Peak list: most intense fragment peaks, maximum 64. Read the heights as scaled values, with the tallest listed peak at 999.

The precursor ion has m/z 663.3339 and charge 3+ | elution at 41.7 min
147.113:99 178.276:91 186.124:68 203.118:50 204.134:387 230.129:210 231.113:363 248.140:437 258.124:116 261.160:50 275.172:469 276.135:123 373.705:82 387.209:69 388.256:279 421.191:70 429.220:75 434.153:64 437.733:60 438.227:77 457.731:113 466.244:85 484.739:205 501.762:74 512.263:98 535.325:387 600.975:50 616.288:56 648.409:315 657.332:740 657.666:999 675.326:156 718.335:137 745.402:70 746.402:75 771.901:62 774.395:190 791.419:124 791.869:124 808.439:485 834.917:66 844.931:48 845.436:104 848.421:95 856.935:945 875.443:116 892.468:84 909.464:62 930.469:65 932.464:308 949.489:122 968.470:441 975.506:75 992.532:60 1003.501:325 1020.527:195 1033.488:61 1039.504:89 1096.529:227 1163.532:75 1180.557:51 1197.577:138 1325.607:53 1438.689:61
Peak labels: y1 = 147.11, y2 = 204.13, y3 = 275.17, y4 = 388.26, y5 = 535.33, y6 = 648.41, y7 = 808.44, y8 = 968.47, y8(2+) = 484.74, y9 = 1039.50, y10 = 1096.53, y11 = 1197.58, y15(2+) = 856.94, y16(2+) = 930.47, b2 = 276.14, b6 = 791.42, b7 = 892.47, b8 = 949.49, b9 = 1020.53, b10 = 1180.56, y2-18 = 186.12, b2-18 = 258.12, b4-17 = 512.26, b5-17 = 675.33, b6-17 = 774.40, b6-18(2+) = 387.21, b7-17 = 875.44, b7-18(2+) = 437.73, b7-17(2+) = 438.23, b8-17 = 932.46, b8-18(2+) = 466.24, b9-17 = 1003.50, b9-18(2+) = 501.76, b10-17 = 1163.53, b12-18(2+) = 718.34, b13-18(2+) = 791.87, a2 = 248.14, a9 = 992.53, parent-18(3+) = 657.33, internal LF = 261.16, internal C[Carbamidomethyl]LF = 421.19, internal C[Carbamidomethyl]C[Carbamidomethyl]L = 434.15, parent-18(3+) iso1 = 657.67
Proposed peptides:
  QFPRYVTGAC[Carbamidomethyl]C[Carbamidomethyl]LFLAGK | 0.99
PTMs: carbamidomethylation on C10 and carbamidomethylation on C11; Elemental formula: C90H138N24O23S2; Theoretical neutral mass: 1986.9808 Da; Precursor mass error: -0.5 ppm; Share of listed intensity explained: 84%; Cleavages seen: 13 of 16; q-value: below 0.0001; Precursor neutral mass: 1986.980 Da; Residues the ladder does not order: P3-V6

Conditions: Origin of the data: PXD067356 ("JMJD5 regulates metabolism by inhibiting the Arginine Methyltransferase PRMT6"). The study's record names Homo sapiens and Mus musculus. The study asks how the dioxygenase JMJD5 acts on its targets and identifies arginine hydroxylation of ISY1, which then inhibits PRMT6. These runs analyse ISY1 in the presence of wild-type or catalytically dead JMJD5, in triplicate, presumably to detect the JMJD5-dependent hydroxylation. Sample details: genotype: JMJD5 catalytically dead mutant. For digestion, trypsin was used. Spectra were acquired by HCD fragmentation; the instrument was Orbitrap Fusion Lumos.